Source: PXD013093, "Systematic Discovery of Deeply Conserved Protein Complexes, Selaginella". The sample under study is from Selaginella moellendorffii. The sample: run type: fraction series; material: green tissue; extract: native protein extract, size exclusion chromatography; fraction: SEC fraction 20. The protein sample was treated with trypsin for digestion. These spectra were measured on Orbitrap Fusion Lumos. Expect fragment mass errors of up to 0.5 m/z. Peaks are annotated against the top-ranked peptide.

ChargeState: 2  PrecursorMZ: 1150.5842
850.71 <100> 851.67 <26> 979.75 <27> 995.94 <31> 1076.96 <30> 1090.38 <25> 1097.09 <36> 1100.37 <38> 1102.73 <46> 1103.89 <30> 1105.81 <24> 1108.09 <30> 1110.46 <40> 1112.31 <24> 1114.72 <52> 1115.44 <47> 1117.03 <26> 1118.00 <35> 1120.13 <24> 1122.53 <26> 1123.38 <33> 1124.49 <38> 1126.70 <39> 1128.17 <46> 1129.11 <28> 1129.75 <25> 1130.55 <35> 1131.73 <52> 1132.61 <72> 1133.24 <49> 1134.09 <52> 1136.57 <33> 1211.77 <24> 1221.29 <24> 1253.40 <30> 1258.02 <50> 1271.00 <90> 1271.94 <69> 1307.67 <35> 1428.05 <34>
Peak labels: 850.71 is y7, 979.75 is y8, 1258.02 is y10, 1428.05 is y12, 851.67 is y7 iso1
Match: VSIALEEMGLDYEPHTINIR
P(correct): 60%
Observed mass: 2299.154 Da